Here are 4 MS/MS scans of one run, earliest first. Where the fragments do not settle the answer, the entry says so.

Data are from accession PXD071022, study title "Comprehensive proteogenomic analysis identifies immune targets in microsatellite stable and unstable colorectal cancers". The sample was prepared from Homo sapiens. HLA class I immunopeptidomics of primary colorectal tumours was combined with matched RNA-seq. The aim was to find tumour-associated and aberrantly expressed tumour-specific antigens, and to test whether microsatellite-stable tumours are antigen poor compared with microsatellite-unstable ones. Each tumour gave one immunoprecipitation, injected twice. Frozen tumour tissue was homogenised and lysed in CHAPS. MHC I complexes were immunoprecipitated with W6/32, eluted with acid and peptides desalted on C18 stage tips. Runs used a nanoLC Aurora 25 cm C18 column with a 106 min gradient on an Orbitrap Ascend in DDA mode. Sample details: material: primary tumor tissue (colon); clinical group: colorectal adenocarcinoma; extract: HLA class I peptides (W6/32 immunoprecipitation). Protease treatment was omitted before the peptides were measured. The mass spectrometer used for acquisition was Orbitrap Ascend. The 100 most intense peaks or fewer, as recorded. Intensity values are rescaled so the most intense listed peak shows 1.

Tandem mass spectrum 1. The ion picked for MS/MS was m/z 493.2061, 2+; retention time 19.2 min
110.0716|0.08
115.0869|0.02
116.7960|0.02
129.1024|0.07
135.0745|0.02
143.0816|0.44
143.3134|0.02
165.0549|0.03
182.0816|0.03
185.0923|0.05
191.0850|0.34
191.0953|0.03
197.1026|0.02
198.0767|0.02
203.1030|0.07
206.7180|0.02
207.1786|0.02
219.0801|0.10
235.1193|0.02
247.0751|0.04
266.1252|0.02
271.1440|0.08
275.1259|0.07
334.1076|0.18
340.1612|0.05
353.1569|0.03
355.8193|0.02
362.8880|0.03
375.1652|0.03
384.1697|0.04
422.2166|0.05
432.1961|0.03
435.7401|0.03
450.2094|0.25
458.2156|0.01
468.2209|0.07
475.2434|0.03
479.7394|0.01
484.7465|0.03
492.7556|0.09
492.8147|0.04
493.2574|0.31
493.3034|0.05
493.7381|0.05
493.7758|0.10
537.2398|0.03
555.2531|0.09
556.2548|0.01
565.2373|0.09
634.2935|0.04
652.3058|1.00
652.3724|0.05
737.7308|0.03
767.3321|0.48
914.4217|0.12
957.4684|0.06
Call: SMDPSGAHPS
P(correct): 0.98
PTMs: none | Bond coverage: 6 of 9 | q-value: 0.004 | Source protein: KH domain-containing, RNA-binding, signal transduction-associated protein 1 (KHDRBS1, Q07666) | Organism: Homo sapiens
Peak labels: 110.0716 -> H immonium; 185.0923 -> y(2)-H2O; 191.0850 -> a(2); 203.1030 -> y(2); 219.0801 -> b(2); 235.1193 -> int HP; 247.0751 -> int MD; 266.1252 -> int GAH; 334.1076 -> b(3); 340.1612 -> y(3); 353.1569 -> int SGAH; 375.1652 -> y(8)-H2O^2; 384.1697 -> y(8)^2; 450.2094 -> y(5)-H2O; 468.2209 -> y(5); 537.2398 -> y(6)-H2O; 555.2531 -> y(6); 556.2548 -> y(6) 13C; 634.2935 -> y(7)-H2O; 652.3058 -> y(7); 767.3321 -> y(8)

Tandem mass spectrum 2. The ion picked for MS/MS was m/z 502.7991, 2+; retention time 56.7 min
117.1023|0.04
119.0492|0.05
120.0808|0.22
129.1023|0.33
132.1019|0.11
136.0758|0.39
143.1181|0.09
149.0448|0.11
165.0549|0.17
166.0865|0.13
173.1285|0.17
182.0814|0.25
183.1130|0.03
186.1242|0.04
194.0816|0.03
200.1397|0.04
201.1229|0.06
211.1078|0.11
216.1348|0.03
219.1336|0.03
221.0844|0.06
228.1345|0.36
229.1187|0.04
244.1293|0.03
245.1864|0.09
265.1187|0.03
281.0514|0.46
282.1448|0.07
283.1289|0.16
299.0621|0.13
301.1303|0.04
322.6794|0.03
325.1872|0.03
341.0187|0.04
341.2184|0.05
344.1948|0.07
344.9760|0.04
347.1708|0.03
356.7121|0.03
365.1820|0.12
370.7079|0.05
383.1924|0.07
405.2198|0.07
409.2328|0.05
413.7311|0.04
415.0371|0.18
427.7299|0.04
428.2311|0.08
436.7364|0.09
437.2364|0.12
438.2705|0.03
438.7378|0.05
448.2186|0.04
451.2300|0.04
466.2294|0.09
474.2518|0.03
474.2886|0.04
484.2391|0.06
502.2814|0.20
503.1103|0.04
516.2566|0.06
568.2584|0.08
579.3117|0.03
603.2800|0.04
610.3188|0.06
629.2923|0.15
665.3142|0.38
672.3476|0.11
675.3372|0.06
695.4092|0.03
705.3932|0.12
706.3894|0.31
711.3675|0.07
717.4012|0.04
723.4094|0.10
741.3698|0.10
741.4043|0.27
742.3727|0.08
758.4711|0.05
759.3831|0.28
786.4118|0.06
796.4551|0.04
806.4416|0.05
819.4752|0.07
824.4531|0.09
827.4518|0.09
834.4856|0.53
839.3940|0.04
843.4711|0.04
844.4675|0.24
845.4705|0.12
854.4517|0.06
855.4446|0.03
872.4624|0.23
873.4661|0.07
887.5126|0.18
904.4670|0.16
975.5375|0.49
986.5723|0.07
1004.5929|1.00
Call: not identified
Some peaks fit a peptide that may have been co-isolated: VQIPPSTTY [z=2] - 182.0814 -> y(1); 228.1345 -> b(2); 283.1289 -> y(2); 341.2184 -> b(3); 438.2705 -> b(4); 568.2584 -> y(5); 665.3142 -> y(6); 824.4531 -> b(8)

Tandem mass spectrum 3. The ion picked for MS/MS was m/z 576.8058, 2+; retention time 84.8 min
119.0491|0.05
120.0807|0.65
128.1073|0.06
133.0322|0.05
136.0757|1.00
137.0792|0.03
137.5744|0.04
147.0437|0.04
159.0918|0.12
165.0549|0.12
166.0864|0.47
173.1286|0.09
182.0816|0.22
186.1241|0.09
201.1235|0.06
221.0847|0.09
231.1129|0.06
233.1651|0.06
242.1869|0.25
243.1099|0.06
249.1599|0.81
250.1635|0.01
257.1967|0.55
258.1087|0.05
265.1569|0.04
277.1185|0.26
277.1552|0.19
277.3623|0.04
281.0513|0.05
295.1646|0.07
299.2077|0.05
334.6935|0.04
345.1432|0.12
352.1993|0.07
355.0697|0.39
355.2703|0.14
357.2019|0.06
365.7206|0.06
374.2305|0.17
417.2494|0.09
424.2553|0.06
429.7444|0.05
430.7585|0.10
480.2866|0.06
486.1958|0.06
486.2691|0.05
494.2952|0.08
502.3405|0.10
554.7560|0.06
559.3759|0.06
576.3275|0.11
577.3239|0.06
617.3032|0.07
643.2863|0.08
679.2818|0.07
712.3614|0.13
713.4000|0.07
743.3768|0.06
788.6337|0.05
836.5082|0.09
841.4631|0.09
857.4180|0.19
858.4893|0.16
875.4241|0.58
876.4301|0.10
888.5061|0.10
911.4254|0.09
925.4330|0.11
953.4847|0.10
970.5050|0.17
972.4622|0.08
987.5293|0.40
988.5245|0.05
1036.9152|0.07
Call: LKIFNNQEF
P(correct): 0.95
PTMs: none | Bond coverage: 6 of 8 | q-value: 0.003
Peak labels: 120.0807 -> F immonium; 166.0864 -> y(1); 242.1869 -> b(2); 277.1185 -> y(2)-H2O; 355.2703 -> b(3); 357.2019 -> b(6)-NH3^2; 365.7206 -> b(6)^2; 429.7444 -> b(7)^2; 486.1958 -> int NNQE; 502.3405 -> b(4); 713.4000 -> b(6)-NH3; 841.4631 -> b(7)-NH3; 858.4893 -> b(7); 911.4254 -> y(7); 970.5050 -> b(8)-NH3; 987.5293 -> b(8); 988.5245 -> b(8) 13C

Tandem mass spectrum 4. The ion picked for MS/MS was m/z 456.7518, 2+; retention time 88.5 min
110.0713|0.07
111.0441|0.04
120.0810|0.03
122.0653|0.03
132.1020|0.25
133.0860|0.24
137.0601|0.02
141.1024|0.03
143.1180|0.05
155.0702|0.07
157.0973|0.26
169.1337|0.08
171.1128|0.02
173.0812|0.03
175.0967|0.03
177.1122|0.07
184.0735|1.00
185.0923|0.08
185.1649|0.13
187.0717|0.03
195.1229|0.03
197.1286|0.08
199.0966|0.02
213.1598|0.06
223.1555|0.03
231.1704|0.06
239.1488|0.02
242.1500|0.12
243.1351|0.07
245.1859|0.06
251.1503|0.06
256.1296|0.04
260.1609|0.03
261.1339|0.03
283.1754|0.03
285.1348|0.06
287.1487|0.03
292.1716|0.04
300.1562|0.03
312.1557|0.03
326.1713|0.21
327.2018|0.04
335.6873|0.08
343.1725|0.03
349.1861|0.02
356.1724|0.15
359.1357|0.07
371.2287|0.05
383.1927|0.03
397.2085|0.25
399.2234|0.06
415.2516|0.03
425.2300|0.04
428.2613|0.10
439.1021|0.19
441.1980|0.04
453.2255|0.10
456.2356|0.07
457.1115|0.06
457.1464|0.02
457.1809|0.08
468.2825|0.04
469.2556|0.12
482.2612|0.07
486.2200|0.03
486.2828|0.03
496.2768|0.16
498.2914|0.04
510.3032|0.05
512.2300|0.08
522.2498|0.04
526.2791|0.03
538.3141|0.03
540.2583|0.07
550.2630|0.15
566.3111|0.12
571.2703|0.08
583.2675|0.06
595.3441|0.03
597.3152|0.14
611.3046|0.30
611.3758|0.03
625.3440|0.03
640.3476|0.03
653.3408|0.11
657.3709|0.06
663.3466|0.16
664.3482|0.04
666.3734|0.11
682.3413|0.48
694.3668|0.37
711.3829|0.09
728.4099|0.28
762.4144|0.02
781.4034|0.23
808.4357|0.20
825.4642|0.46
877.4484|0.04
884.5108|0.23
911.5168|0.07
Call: SPAFHLQL
P(correct): 0.99
PTMs: none | Bond coverage: 7 of 7 | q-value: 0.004 | Source protein: Serine palmitoyltransferase 1 (SPTLC1, O15269) | Organism: Homo sapiens
Peak labels: 110.0713 -> H immonium; 120.0810 -> F immonium; 132.1020 -> y(1); 157.0973 -> a(2); 185.0923 -> b(2); 242.1500 -> y(2)-H2O; 243.1351 -> y(2)-NH3; 256.1296 -> b(3); 260.1609 -> y(2); 356.1724 -> int AFH; 453.2255 -> int PAFH; 469.2556 -> int AFHL; 510.3032 -> y(4); 522.2498 -> b(5)-H2O; 526.2791 -> int FHLQ; 540.2583 -> b(5); 566.3111 -> int PAFHL; 625.3440 -> a(6); 640.3476 -> y(5)-NH3; 653.3408 -> b(6); 657.3709 -> y(5); 694.3668 -> int PAFHLQ; 711.3829 -> y(6)-NH3; 728.4099 -> y(6); 781.4034 -> b(7); 808.4357 -> y(7)-NH3; 825.4642 -> y(7)